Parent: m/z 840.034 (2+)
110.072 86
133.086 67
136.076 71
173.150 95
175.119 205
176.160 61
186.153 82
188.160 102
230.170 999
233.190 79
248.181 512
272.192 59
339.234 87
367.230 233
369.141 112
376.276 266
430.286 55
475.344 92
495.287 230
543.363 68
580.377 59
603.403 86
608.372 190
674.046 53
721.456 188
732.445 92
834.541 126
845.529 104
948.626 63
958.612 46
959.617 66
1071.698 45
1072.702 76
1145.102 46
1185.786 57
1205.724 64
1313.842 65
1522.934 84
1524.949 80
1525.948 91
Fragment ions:
376.276  y1 +K[+229.1629]
475.344  y2 +V
603.403  y3 +Q
732.445  y4 +E
845.529  y5 +I
958.612  y6 +I
1071.698  y7 +L
367.230  b1 +[+229.1629]-H
495.287  b2 +Q
608.372  b3 +L
721.456  b4 +L
834.541  b5 +I
339.234  a1
580.377  a3
110.072  Imm-H
230.170  cleaved tag
Candidate peptides:
1) [+229.1629]-HQLLIIEQVK[+229.1629], confident, 99%
Mods: a TMT 6/10/11-plex tag on the N-terminus and a TMT 6/10/11-plex tag on K10 | Elemental formula: C72[13C]8H137N17[15N]2O19 | Explained intensity: 56% | Cleavages seen: 9 of 9 | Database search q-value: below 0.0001 | Precursor neutral mass: 1678.053 Da

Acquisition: Sample origin: Synechococcus elongatus PCC 7942 = FACHB-805. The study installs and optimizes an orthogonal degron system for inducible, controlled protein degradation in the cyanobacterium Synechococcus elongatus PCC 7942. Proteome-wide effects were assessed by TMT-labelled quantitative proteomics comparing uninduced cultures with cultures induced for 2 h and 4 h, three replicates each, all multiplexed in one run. Acetone precipitation, TFE-assisted reduction/alkylation, trypsin/LysC digestion, C18 StageTip cleanup, TMT labelling and pooling; nanoLC C18 125-min gradient on Q Exactive HF-X, top-15 HCD DDA. Digestion enzyme: trypsin.